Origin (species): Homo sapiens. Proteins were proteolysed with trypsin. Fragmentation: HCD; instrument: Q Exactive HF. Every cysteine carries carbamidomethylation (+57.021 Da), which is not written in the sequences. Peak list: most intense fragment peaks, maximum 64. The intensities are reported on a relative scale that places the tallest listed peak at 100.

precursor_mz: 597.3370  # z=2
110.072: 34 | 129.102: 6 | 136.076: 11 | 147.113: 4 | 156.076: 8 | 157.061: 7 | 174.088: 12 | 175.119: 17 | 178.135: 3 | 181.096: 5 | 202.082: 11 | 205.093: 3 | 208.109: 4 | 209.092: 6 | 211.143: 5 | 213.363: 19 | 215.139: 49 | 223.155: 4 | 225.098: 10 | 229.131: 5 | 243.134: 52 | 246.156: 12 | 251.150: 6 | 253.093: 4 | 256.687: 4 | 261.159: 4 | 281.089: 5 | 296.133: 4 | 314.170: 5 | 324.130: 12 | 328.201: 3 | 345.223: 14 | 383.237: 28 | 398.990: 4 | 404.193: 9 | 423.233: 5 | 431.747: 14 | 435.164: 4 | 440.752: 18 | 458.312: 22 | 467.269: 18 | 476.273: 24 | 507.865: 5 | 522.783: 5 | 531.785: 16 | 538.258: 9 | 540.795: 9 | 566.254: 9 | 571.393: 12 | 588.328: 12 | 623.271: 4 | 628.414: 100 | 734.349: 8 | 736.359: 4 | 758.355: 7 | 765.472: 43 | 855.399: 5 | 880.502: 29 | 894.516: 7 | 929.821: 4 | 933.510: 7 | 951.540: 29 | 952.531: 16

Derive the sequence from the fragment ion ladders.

Given a precursor m/z of 597.3370 and a charge of 2+, the neutral mass equals 1192.659 Da.

Here is the y series, read from the C-terminus and starting from water plus a proton (19.018):
y1 175.119: +156.101 = R
y2 246.156: +71.037 = A
y3 345.223: +99.067 = V
y4 458.312: +113.089 = L/I
y5 571.393: +113.081 = L/I
y6 628.414: +57.021 = G
y7 765.472: +137.058 = H
y8 880.502: +115.030 = possibly D
y9 951.540: +71.038 = A
From the final y ion to the full peptide (MH+): 242.13 = maybe E + L/I, or K + N; order not shown

b series | from N-terminus | start H+ (1.007):
b2 243.134: +242.127 = maybe E + L/I, or K + N; order not shown
b3 314.170: +71.036 = A
b5 566.254: +252.084 = maybe D + H; order not shown
b6 623.271: +57.017 = G
b7 736.359: +113.088 = L/I

Result: {242.127}A{115.030}HGLLVAR, incomplete where a mass is shown. L is written for L/I.

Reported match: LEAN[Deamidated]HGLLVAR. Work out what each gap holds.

The gap of 242.127 is LE, calculated 242.127.
The gap of 115.030 is N[Deamidated], calculated 115.027.
Total: 1192.656 Da calculated, 1192.659 Da from the precursor.

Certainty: very strong
Matched peaks: imm(H) at 110.072; y1 at 175.119; a2 at 215.139; int N[Deamidated]H-CO at 225.098; y2-NH3 at 229.131; b2 at 243.134; y2 at 246.156; int N[Deamidated]H at 253.093; b3 at 314.170; int AN[Deamidated]H at 324.130; y3-NH3 at 328.201; y3 at 345.223; y7^2 at 383.237; y8^2 at 440.752; y4 at 458.312; y9^2 at 476.273; y10-H2O^2 at 531.785; a5 at 538.258; y10^2 at 540.795; b5 at 566.254; y5 at 571.393; precursor-H2O^2 at 588.328; b6 at 623.271; y6 at 628.414; b7 at 736.359; y7 at 765.472; y8 at 880.502; y9 at 951.540